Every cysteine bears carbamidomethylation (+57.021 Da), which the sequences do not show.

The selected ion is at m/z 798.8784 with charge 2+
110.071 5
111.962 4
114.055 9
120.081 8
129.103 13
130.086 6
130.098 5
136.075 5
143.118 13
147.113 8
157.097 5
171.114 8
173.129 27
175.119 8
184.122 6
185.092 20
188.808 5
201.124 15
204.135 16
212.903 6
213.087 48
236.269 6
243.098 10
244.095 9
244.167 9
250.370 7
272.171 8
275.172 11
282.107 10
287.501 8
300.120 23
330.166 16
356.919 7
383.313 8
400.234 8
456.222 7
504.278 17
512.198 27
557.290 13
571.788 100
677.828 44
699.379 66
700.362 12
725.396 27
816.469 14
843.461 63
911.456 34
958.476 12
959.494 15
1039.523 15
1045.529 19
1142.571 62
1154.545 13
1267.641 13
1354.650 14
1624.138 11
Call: [Acetyl]-AEPDPSDPLETQAGK [almost certain, 99%]
PTMs: acetylation on the N-terminus; Molecular formula: C67H105N17O28; Mass error: +6.7 ppm; Bond coverage: 8 of 14; From protein: NAD-dependent protein deacetylase sirtuin-2 (Sirt2, Q8VDQ8); Position in protein: 2-16; Taxon: Mus musculus; Order not fixed by the main ion series: P3-D4, P5-D7, P8-E10, T11-Q12
Fragment matches: b1 114.055 | y1-H2O 129.103 | y1-NH3 130.086 | y1 147.113 | y2 204.135 | b2 243.098 | y3 275.172 | DPS-H2O internal 282.107 | DPS internal 300.120 | y5 504.278 | PDPSD internal 512.198 | y11++ 571.788 | y13++ 677.828 | y8 843.461 | y11 1142.571 | y13 1354.650

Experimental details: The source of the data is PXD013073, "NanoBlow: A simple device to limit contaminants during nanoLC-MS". Sample source (organism): Mus musculus. The sample: material: brain tryptic digest; dose: 100 ng peptide injected. Enzymatic digestion was performed using trypsin. Acquisition details: instrument Q Exactive, fragmentation HCD.